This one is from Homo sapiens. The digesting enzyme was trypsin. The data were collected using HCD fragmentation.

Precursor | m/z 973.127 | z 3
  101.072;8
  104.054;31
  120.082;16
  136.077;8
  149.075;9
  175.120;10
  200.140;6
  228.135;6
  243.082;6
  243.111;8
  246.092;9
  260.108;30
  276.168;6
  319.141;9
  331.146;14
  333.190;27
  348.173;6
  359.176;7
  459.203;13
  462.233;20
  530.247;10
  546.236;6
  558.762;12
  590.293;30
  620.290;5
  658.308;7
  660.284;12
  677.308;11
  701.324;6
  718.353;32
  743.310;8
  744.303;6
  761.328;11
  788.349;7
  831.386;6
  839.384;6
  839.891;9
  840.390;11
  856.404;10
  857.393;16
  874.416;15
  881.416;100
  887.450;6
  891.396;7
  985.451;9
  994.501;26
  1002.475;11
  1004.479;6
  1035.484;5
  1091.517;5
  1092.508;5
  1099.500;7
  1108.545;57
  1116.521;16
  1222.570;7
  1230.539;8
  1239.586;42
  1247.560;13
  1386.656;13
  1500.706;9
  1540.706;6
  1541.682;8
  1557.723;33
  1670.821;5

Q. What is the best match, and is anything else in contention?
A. MQAQSNTIQGGMIGNFMNIYQQEGTR (confidence 0.99)

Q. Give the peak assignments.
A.
mz,ion
881.416,y7
1108.545,y9
1239.586,y10
1557.723,y13
718.353,y6
104.054,imm(M)
260.108,b2
590.293,y5
333.190,y3
994.501,y8
462.233,y4
1116.521,b11
120.082,imm(F)
857.393,b8-NH3
874.416,b8
331.146,b3
459.203,b4
1386.656,y11
1247.560,b12
660.284,b6
761.328,b7
1002.475,b9
856.404,b8-H2O
175.120,y1
1500.706,y12
246.092,int. MN
319.141,int. GNF
985.451,b9-NH3
101.072,imm(Q)
136.077,imm(Y)
243.111,int. QGG
1230.539,b12-NH3
1099.500,b11-NH3
1222.570,y10-NH3
359.176,int. MNI
744.303,b7-NH3
701.324,y6-NH3
200.140,int. NI-CO
546.236,b5
228.135,int. NI
243.082,b2-NH3
276.168,y2
1540.706,y13-NH3
1091.517,y9-NH3

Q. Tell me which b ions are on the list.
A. b2, b3, b4, b5, b6, b7, b8, b9, b11 and b12.